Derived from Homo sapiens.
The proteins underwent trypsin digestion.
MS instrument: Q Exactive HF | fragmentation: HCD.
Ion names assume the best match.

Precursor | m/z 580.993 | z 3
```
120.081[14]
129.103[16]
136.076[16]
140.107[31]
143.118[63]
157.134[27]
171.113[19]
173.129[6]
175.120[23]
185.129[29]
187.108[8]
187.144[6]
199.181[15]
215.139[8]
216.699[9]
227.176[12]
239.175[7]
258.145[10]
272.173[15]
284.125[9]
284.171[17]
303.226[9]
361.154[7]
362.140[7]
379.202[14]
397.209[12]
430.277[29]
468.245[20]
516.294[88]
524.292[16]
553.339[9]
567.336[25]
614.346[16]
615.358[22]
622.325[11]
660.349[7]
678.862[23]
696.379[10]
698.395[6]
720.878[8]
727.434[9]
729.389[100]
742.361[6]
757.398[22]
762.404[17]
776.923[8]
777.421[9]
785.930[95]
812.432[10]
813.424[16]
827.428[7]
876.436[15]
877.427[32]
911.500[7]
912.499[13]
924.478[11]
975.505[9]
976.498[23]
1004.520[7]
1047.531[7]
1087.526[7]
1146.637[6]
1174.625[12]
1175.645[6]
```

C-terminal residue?
Arginine, written R.

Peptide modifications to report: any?
None.

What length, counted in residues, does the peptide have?
15 amino acid residues.

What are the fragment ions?
175.120 y1 +R
430.277 y4 +GVV
567.336 y5 +H
284.171 y5(2+)
696.379 y6 +E
827.428 y7 +M
924.478 y8 +P
1087.526 y9 +Y
622.325 y10(2+) +R
678.862 y11(2+) +I
729.389 y12(2+) +T
785.930 y13(2+) +L
524.292 y13(3+)
171.113 b2 +GL
1174.625 b10
720.878 y12-NH3(2+)
776.923 y13-H2O(2+)
777.421 y13-NH3(2+)
143.118 a2
1146.637 a10
187.144 internal LT-CO
199.181 internal LL-CO
215.139 internal LT
227.176 internal LL
136.076 imm(Y)

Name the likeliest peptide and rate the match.
GLLTIRYPMEHGVVR (high)